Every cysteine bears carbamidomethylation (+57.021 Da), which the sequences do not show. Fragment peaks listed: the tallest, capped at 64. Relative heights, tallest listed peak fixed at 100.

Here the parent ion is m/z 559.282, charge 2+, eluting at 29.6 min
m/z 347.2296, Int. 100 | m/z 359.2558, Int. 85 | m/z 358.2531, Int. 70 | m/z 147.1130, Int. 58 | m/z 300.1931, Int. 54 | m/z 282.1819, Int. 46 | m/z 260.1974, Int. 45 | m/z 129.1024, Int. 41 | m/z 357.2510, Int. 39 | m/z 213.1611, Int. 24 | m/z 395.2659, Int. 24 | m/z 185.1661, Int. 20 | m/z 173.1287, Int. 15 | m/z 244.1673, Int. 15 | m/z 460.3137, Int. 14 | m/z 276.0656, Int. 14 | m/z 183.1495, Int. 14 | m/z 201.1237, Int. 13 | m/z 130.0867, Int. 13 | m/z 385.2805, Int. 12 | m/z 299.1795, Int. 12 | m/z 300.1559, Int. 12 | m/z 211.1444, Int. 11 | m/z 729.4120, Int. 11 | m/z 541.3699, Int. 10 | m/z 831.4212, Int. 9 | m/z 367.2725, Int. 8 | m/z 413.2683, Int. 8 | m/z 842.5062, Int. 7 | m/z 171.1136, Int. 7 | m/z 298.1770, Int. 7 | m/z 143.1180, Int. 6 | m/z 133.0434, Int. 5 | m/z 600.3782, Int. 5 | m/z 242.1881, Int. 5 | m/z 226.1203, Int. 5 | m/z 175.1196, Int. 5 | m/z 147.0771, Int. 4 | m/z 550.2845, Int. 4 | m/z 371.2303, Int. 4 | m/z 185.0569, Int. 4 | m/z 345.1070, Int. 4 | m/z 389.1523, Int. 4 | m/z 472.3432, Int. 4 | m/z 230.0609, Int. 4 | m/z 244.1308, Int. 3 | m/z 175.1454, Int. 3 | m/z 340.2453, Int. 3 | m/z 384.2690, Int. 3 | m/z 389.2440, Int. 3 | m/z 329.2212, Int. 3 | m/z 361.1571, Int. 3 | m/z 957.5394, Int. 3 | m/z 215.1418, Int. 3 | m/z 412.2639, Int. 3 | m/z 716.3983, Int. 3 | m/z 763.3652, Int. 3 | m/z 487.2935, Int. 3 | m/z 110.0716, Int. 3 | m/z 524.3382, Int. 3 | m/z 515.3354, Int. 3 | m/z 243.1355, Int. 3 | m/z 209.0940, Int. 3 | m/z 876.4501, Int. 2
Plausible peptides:
1. CDIELDKPK | very high, 99%
Chemical formula: C47H80N12O17S
Monoisotopic mass: 1116.5485 Da
Intensity explained: 20%
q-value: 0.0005
Organism: Danio rerio
Neutral mass: 1116.549 Da
Fragment annotation: 129.1024 [y1-18] | 130.0867 [y1-17] | 133.0434 [a1] | 147.1130 [y1] | 244.1673 [y2] | 276.0656 [b2] | 361.1571 [a3] | 389.1523 [b3] | 487.2935 [y4] | 550.2845 [parent-18^2+] | 600.3782 [y5] | 729.4120 [y6] | 842.5062 [y7] | 957.5394 [y8]

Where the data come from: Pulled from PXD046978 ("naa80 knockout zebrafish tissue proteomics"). Sample source (organism): Danio rerio. Sample details: material: gut; genotype: wild type. Proteins were subjected to digestion with trypsin. Fragmentation: HCD; instrument: Orbitrap Exploris 480.